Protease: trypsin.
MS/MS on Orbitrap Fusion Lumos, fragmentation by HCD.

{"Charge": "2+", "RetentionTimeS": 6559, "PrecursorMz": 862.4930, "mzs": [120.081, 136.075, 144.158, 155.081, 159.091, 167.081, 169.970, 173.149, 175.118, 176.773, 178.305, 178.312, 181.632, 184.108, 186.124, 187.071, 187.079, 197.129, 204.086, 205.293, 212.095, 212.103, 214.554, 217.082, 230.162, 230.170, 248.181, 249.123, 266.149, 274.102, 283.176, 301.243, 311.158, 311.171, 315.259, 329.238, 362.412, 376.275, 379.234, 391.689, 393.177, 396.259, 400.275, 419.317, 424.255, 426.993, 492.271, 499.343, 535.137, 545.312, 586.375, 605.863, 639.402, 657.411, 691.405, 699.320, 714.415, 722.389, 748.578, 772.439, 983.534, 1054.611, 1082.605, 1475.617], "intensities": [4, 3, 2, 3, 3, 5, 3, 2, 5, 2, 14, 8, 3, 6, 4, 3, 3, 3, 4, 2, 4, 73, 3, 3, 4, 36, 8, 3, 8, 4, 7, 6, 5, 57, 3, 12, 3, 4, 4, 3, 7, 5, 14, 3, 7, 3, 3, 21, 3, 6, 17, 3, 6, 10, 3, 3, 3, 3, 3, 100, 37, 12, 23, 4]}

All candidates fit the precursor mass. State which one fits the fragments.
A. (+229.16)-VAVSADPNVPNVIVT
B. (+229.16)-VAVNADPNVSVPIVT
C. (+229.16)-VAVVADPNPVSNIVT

Choose A, (+229.16)-VAVSADPNVPNVIVT.

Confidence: secure, 99%
Fragment matches:
230.170	intact tag
274.102	int(SAD)
301.243	a1
311.171	int(PNV)
329.238	b1
400.275	b2
424.255	int(PNVI)
499.343	b3
586.375	b4
639.402	b5-H2O
657.411	b5
772.439	b6
983.534	b8
1054.611	a9
1082.605	b9